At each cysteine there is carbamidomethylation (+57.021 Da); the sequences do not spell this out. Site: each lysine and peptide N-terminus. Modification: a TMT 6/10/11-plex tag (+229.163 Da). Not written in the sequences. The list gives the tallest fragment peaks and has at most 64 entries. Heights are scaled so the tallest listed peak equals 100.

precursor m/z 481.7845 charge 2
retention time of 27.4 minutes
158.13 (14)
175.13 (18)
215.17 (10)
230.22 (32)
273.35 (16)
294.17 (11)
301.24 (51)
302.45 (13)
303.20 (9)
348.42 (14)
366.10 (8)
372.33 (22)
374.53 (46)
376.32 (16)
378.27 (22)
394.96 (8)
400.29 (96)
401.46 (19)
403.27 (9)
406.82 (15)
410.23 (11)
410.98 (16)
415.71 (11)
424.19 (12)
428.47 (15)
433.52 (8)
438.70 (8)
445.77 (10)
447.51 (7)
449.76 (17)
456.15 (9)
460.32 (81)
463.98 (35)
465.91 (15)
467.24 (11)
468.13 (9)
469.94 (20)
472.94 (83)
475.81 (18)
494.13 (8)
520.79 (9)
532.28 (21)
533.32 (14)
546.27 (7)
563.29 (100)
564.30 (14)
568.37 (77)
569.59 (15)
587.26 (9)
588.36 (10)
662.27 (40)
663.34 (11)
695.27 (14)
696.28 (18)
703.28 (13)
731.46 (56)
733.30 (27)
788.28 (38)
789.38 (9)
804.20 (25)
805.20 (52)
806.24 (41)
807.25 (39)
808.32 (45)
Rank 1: AVPAYGR
Chance of being right: 99%
Monoisotopic mass: 961.5548 Da
Intensity explained: 39%
Protein: Ribosome biogenesis protein BOP1 (BOP1, Q14137)
Residues: 352-358
Residues whose order the peaks leave open: P3-A4
What each peak is:
y1-NH3 158.13
y1 175.13
b1 301.24
a2 372.33
b2 400.29
b2 isotope 401.46
prec-H2O++ 472.94
y5-NH3 546.27
y5 563.29
y5 isotope 564.30
b4 568.37
y6 662.27
y6 isotope 663.34
b5 731.46

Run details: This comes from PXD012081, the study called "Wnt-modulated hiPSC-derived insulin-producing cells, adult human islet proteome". Species of origin: Homo sapiens. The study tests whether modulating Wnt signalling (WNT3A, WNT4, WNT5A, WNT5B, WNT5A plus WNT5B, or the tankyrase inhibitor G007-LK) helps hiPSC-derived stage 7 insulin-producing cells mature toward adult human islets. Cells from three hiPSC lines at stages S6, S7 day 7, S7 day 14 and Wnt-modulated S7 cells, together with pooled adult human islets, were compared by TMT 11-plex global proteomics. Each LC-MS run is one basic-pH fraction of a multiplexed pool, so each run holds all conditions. The sample: run type: fraction series; material: hiPSC-derived pancreatic endocrine cells and adult pancreatic islets (mixed in TMT pool); extract: basic pH reversed-phase peptide fraction. Protease for the digest: trypsin. Data were collected with CID fragmentation on Orbitrap Fusion. Fragment tolerance: 0.5 m/z.